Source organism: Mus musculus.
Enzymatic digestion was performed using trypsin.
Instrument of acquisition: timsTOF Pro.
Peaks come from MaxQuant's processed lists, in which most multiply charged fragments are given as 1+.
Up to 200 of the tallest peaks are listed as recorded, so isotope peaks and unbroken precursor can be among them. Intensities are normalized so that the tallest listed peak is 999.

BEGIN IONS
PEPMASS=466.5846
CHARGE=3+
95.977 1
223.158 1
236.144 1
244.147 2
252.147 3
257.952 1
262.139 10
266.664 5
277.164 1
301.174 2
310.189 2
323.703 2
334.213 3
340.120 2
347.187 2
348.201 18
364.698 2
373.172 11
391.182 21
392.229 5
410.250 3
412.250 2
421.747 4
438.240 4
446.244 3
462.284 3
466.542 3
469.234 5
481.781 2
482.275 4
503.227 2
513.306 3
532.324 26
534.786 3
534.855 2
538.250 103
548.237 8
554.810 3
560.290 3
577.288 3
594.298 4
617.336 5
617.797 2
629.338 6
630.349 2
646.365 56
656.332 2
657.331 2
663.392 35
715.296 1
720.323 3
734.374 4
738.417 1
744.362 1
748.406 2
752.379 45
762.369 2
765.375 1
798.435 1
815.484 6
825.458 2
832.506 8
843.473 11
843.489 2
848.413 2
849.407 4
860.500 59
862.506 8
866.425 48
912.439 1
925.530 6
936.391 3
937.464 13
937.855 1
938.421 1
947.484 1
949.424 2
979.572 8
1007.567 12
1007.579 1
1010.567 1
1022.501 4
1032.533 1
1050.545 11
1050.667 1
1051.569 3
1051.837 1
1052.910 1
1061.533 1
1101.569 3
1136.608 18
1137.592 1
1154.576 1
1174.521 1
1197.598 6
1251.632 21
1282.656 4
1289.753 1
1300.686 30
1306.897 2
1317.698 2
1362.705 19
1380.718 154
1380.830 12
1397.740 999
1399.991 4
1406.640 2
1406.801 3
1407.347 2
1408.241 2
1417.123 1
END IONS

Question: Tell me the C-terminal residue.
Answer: K = lysine.

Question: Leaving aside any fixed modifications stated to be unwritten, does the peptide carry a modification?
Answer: Reportable modification: yes; hydroxyisobutyrylation on K7.

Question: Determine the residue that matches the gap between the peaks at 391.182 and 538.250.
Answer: Here the gap is 147.068, a match for phenylalanine (F) with its residue mass of 147.068.

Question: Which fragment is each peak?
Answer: {"262.139": "y2 +DK", "391.182": "y3 +E", "538.250": "y4 +F", "752.379": "y5 +K(hib)", "866.425": "y6 +N", "937.464": "y7 +A", "469.234": "y7 2+", "1050.545": "y8 +L", "1300.686": "y10 +LH", "348.201": "b3 +PLH", "532.324": "b5 +LA", "266.664": "b5 2+", "646.365": "b6 +N", "860.500": "b7 +K(hib)", "1007.567": "b8 +F", "1136.608": "b9 +E", "1251.632": "b10 +D", "373.172": "y3-H2O", "734.374": "y5-H2O", "848.413": "y6-H2O", "1032.533": "y8-H2O", "629.338": "b6-NH3", "843.473": "b7-NH3", "421.747": "b7-H2O 2+", "560.290": "b9-NH3 2+", "832.506": "a7", "979.572": "a8", "1397.740": "precursor", "513.306": "internal-LANK(hib)"}

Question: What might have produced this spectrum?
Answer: PLHLANK(hib)FEDK - 0.90

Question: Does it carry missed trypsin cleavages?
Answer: Missed sites: 0.

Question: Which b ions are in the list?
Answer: b3, b5, b6, b7, b8, b9 and b10.